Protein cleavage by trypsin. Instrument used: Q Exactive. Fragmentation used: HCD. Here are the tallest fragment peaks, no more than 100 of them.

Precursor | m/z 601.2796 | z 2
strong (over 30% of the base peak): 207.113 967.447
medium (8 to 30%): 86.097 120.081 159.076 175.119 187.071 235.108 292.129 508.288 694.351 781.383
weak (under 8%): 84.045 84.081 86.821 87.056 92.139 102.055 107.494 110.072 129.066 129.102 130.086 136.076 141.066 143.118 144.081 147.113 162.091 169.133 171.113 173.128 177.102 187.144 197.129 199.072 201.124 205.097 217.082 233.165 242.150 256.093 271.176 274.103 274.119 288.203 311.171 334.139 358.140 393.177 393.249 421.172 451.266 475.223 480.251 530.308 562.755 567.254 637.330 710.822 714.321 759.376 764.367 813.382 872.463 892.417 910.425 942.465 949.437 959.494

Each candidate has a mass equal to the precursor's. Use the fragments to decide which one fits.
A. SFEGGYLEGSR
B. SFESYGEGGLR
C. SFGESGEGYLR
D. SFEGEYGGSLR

SFGESGEGYLR, labeled C.

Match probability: 99%
Interpreted peaks: [(84.045, "Imm-E-H2O"), (86.097, "Imm-L/I"), (102.055, "Imm-E"), (120.081, "Imm-F"), (136.076, "Imm-Y"), (159.076, "GE-CO internal"), (175.119, "y1"), (177.102, "FG-CO internal"), (187.071, "GE internal"), (199.072, "ES-H2O internal"), (205.097, "FG internal"), (207.113, "a2"), (217.082, "ES internal"), (235.108, "b2"), (256.093, "GES-H2O internal"), (271.176, "y2-NH3"), (274.103, "GES internal"), (274.119, "b3-H2O"), (288.203, "y2"), (292.129, "b3"), (334.139, "FGE internal"), (393.177, "a4"), (421.172, "b4"), (451.266, "y3"), (475.223, "y9-H2O 2+"), (508.288, "y4"), (637.330, "y5"), (694.351, "y6"), (781.383, "y7"), (892.417, "y8-H2O"), (910.425, "y8"), (949.437, "y9-H2O"), (967.447, "y9")]